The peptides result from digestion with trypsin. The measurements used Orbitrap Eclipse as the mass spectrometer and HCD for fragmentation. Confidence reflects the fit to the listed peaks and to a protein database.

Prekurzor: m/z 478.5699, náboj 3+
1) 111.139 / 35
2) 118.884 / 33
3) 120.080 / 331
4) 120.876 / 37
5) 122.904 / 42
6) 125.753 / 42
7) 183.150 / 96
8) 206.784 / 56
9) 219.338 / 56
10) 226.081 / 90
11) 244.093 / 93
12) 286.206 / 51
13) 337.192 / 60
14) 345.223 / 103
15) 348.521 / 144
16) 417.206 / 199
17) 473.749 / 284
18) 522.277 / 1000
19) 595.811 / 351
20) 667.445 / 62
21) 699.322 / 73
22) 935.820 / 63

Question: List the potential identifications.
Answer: ENFPLC(cam)GRDVAR, high

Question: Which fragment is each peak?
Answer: y3 at 345.22 | y6++ at 337.19 | y7++ at 417.21 | y8++ at 473.75 | y9++ at 522.28 | y9+++ at 348.52 | y10++ at 595.81 | b2 at 244.09 | b2-H2O at 226.08 | internal-PLC(cam)GRD at 699.32 | imm(F) at 120.08